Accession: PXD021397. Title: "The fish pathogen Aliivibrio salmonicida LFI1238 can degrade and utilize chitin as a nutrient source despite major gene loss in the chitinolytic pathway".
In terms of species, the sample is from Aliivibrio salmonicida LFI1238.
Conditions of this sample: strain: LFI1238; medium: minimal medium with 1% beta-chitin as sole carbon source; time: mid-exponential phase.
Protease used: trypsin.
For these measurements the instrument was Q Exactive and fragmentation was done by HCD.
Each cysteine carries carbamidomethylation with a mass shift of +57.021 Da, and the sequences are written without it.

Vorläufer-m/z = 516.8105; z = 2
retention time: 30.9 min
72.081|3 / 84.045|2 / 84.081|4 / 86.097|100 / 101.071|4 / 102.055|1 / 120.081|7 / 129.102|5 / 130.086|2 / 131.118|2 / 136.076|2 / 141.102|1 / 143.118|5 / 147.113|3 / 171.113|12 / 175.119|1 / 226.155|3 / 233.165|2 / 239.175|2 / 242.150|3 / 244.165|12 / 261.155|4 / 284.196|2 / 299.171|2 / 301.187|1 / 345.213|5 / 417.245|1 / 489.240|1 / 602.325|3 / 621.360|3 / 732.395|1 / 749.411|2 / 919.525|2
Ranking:
1. IGLQYLTPK: near certain, 99%
PTMs: none
Calculated monoisotopic mass: 1031.6015 Da
Precursor mass error: +4.8 ppm
Backbone bonds with an ion: 7 of 8
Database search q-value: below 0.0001
Measured neutral mass: 1031.606 Da
Residues the ladder does not order: Y5-L6
Interpreted peaks: 84.045 (imm. Q-NH3) | 84.081 (imm. K-NH3) | 86.097 (imm. L/I) | 101.071 (imm. Q) | 129.102 (y1-H2O+) | 130.086 (y1-NH3+) | 136.076 (imm. Y) | 143.118 (a2+) | 147.113 (y1+) | 171.113 (b2+) | 226.155 (y2-H2O+) | 242.150 (internal LQ) | 244.165 (y2+) | 284.196 (b3+) | 299.171 (internal GLQ) | 345.213 (y3+) | 621.360 (y5+) | 732.395 (y6-NH3+) | 749.411 (y6+) | 919.525 (y8+)